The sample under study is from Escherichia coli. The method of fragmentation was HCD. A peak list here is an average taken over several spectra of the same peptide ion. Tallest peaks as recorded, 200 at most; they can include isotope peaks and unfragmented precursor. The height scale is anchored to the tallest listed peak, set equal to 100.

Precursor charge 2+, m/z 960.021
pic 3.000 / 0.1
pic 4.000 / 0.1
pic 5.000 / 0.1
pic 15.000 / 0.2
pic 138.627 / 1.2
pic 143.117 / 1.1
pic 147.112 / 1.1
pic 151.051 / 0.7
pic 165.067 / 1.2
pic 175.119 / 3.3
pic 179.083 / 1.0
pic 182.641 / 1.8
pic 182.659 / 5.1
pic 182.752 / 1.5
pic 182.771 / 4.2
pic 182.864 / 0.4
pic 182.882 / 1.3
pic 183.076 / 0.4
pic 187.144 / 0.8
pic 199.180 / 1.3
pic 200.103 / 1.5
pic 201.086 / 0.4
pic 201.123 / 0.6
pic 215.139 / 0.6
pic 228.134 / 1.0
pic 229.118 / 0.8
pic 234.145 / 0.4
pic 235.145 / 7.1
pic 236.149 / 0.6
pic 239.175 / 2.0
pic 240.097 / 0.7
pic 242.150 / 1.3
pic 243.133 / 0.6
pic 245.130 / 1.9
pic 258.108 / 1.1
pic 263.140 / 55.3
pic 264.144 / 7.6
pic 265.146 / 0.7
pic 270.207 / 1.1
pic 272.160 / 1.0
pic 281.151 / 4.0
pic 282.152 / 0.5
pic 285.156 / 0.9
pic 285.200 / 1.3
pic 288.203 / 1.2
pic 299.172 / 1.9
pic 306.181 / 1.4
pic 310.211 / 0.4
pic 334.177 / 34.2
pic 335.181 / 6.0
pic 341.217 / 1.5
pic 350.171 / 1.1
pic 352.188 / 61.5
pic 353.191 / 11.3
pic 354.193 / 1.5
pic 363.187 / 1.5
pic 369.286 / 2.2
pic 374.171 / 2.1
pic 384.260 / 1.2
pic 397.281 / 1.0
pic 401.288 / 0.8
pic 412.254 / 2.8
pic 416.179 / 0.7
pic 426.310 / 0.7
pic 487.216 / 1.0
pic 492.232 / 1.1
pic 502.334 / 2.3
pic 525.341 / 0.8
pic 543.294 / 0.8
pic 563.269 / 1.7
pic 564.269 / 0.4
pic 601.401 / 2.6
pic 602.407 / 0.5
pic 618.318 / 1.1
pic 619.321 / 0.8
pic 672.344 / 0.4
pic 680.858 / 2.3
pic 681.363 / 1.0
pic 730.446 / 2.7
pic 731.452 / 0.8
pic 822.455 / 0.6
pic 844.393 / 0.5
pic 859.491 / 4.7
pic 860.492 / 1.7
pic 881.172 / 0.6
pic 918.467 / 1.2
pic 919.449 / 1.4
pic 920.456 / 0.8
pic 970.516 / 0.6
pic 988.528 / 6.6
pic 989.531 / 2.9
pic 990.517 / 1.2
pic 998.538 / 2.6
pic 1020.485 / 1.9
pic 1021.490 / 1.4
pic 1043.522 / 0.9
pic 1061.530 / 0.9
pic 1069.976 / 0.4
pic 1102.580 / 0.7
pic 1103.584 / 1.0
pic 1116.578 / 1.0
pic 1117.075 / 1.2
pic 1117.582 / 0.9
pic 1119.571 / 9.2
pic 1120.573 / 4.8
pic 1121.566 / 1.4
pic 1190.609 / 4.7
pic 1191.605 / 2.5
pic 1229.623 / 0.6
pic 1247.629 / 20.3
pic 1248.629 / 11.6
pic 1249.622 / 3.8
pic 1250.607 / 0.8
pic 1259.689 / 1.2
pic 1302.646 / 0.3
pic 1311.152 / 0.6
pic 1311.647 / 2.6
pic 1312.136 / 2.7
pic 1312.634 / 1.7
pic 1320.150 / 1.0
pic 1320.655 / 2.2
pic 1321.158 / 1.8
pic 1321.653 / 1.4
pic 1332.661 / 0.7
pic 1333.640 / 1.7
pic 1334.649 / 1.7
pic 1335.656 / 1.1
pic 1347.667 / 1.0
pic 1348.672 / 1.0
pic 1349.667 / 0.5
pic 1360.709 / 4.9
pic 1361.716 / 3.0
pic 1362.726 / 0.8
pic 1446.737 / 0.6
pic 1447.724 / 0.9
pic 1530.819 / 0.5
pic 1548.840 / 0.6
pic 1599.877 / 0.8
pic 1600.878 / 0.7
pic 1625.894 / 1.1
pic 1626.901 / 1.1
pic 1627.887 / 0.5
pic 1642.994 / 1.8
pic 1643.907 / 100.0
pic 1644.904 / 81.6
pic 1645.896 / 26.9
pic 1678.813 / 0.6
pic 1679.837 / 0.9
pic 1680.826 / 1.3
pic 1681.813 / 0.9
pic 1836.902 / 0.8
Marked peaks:
175.119 → y1 +R
288.203 → y2 +L
401.288 → y3 +L
502.334 → y4 +T
601.401 → y5 +V
730.446 → y6 +E
859.491 → y7 +E
988.528 → y8 +E
1119.571 → y9 +M
1190.609 → y10 +A
1247.629 → y11 +G
1360.709 → y12 +I
680.858 → y12^2+
1530.819 → y14 +GI
1643.907 → y15 +I
822.455 → y15^2+
384.260 → y3-17
970.516 → y8-18
1229.623 → y11-18
672.344 → y12-17^2+
1625.894 → y15-18
1043.522 → b10-17
187.144 → internal-TL-28
201.123 → internal-VT
215.139 → internal-TL
229.118 → internal-EV
242.150 → internal-IGA
341.217 → internal-GIIG
397.281 → internal-IGII
602.407 → y5 isotope
681.363 → y12^2+ isotope
731.452 → y6 isotope
860.492 → y7 isotope
989.531 → y8 isotope
990.517 → y8 2nd isotope
1120.573 → y9 isotope
1121.566 → y9 2nd isotope
1191.605 → y10 isotope
1248.629 → y11 isotope
1249.622 → y11 2nd isotope
1250.607 → y11 3rd isotope
1361.716 → y12 isotope
1362.726 → y12 2nd isotope
1626.901 → y15-18 isotope
1627.887 → y15-18 2nd isotope
1644.904 → y15 isotope
1645.896 → y15 2nd isotope
Putative IDs:
- M(+15.99)KIGIIGAMEEEVTLLR (0.99)
Elemental formula: C83H147N21O26S2
Share of listed intensity explained: 52%
Backbone bonds with an ion: 14 of 16
Protein's organism: Escherichia coli